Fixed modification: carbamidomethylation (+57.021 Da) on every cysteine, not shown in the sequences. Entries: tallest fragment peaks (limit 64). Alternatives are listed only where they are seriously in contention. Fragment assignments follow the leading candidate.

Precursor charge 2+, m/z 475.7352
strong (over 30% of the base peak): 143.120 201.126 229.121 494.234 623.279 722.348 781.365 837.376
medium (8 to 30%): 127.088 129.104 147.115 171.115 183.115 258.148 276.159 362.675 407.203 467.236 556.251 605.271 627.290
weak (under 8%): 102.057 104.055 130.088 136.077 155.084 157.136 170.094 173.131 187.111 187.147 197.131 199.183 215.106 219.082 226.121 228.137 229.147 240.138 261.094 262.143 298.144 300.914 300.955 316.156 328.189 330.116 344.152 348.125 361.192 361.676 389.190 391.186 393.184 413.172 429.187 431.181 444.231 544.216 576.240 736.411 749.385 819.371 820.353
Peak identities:
102.06 E immonium
104.06 M immonium
129.10 y1-H2O
130.09 y1-NH3
147.12 y1
187.11 int DV-CO
201.13 a2
215.11 int DV
219.08 int SM
229.12 b2
258.15 y2-H2O
261.09 int ME
276.16 y2
298.14 int VES-H2O
316.16 int VES
328.19 b3
330.12 int ESM-H2O
344.15 int DVE
348.13 int ESM
361.68 y6(2+)
389.19 y3-H2O
407.20 y3
431.18 int DVES
494.23 y4
605.27 y5-H2O
623.28 y5
722.35 y6
819.37 y7-H2O
820.35 y7-NH3
837.38 y7
Match: IDVESMEK [high, 99%]
PTMs: none; Elemental formula: C39H67N9O16S; Calculated mass: 949.4426 Da; Mass error: +13.9 ppm; Bonds covered: 7 of 7; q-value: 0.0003; Protein match: Trigger factor (tig, A0AAW9JRS1); Residues: 93-100; Observed mass: 949.456 Da; Order not shown by the fragments: none
Probable co-eluting peptide: GIGPAYMDK, charge 2, m/z 476.24; its peaks: b2 171.12, b3 228.14, y2 262.14, y3 393.18, y4 556.25, y5 627.29, y7 781.37

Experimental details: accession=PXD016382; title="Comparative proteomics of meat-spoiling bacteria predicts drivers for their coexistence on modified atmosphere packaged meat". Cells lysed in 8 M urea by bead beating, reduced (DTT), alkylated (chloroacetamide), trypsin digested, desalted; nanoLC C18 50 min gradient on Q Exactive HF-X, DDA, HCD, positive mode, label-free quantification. Sample details: material: bacterial cells; medium: meat simulation medium; time: exponential growth phase. Peptides were generated by digestion with trypsin. The instrument was Q Exactive HF-X, and the fragmentation method was HCD.